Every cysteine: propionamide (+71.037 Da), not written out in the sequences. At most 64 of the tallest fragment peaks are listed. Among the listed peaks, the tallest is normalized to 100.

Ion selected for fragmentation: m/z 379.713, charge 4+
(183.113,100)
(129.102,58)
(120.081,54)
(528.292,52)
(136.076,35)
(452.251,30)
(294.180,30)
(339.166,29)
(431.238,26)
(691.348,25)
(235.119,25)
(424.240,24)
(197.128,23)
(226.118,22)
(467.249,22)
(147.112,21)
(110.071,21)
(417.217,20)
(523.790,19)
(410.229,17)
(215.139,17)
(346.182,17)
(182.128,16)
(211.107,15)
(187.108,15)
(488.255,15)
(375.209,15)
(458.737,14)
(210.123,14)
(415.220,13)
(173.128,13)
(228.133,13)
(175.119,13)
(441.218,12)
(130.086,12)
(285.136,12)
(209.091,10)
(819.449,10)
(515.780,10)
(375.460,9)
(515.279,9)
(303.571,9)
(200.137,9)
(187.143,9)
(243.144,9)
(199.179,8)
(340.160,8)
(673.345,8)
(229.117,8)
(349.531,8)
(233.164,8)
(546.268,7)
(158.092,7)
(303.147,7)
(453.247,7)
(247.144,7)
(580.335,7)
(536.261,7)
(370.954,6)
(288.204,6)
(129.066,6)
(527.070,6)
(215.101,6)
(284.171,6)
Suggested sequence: QVEILNKYPHFK (very strong)
Modified residues: none
Calculated mass: 1514.8245 Da
Backbone bonds with an ion: 10 of 11
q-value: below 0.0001
Stretches of unproven order: Q1-V2
Assignments: 147.112 y1, 294.180 y2, 431.238 y3, 528.292 y4, 691.348 y5, 346.182 y5(2+), 819.449 y6, 410.229 y6(2+), 467.249 y7(2+), 523.790 y8(2+), 349.531 y8(3+), 580.335 y9(2+), 228.133 b2, 129.102 y1-H2O, 130.086 y1-NH3, 458.737 y7-NH3(2+), 515.279 y8-NH3(2+), 210.123 b2-H2O, 211.107 b2-NH3, 339.166 b3-H2O, 452.251 b4-H2O, 200.137 a2, 375.209 p-H2O(4+), 375.460 p-NH3(4+), 229.117 int VE, 235.119 int PH, 243.144 int NK, 285.136 int HF, 110.071 immonium H, 120.081 immonium F, 136.076 immonium Y, 515.780 y8-NH3(2+)+i

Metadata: Biological source: Bos taurus. Conditions of this sample: strain: German Holstein; material: kidney cortex and medulla; medium: total mixed ration, 15% crude protein. The digestion used trypsin. The peptides were measured on Q Exactive HF.